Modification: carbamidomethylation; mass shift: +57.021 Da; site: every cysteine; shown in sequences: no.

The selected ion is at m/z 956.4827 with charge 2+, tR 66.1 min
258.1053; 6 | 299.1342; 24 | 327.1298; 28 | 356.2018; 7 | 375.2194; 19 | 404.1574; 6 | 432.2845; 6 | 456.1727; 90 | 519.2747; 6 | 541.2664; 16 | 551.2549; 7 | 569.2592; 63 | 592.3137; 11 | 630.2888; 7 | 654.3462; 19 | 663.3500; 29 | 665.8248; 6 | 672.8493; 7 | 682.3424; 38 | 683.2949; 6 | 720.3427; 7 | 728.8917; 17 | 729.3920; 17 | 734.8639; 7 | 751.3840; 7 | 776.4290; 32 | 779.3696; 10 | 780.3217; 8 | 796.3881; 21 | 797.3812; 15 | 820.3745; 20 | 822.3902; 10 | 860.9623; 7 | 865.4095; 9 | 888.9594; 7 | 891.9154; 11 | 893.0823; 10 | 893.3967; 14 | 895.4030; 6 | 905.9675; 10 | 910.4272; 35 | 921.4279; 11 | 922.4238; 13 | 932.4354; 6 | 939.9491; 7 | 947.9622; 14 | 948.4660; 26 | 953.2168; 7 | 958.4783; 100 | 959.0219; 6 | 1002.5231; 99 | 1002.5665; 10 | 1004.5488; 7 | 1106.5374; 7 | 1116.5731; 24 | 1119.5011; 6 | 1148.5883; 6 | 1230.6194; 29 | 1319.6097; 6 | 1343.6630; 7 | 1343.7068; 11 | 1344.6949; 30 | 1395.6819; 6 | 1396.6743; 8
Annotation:
1002.5231: y9
456.1727: b3
569.2592: b4
682.3424: b5
910.4272: b7
776.4290: y7
1230.6194: y11
663.3500: y6
327.1298: b2
948.4660: precursor-NH3^2 M+1
299.1342: a2
1116.5731: y10
796.3881: b6
654.3462: a5
729.3920: y13^2 M+1
728.8917: y13^2
541.2664: a4
947.9622: precursor-NH3^2
893.3967: b7-NH3
592.3137: y5
1343.7068: y12
779.3696: b6-NH3
551.2549: b4-H2O
432.2845: y4
1119.5011: b9-NH3
Top hit: YYEILNNPELACTLAK
Est. probability: 0.99
Chemical formula: C86H134N20O27S; Calculated monoisotopic mass: 1910.9448 Da; Mass error: +3.2 ppm; Explained intensity: 61%; Taxon: Homo sapiens; Measured neutral mass: 1910.951 Da; Stretches of unproven order: P8-E9, T13-K16

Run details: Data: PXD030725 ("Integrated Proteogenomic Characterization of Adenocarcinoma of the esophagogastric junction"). The sample analysed here came from Homo sapiens. The sample: material: esophagogastric junction tissue. The proteins underwent trypsin digestion. Instrument used: autoflex.